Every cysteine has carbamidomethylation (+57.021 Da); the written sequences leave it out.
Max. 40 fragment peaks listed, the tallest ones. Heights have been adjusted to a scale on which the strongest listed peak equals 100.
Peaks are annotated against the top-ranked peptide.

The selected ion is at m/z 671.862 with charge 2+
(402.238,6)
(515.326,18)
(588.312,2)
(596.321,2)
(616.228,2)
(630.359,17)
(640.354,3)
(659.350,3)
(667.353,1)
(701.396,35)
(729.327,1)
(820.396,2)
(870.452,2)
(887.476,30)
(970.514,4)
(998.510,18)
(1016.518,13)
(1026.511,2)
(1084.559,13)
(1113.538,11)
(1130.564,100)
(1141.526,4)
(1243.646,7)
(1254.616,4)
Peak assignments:
y4	515.326
y5 +D	630.359
y6 +A	701.396
y7 +W	887.476
y8 +T(fo)	1016.518
y9 +N	1130.564
y10 +I	1243.646
y7-NH3	870.452
y8-H2O	998.510
y9-NH3	1113.538
Candidate sequences: {"VINT(fo)WADIINR": 0.90}
Intensity explained: 83% | Cleavages seen: 7 of 10 | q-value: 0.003 | Protein: Photosystem II protein D1 (psbA, P83755) | Organism: Arabidopsis thaliana | Observed mass: 1341.709 Da

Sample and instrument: Organism(s): Arabidopsis thaliana. Experimental condition: strain: Col-0; time: 2.5 weeks growth; medium: soil, 16 hour photoperiod. Protease used: trypsin. The measurements were made on Q Exactive.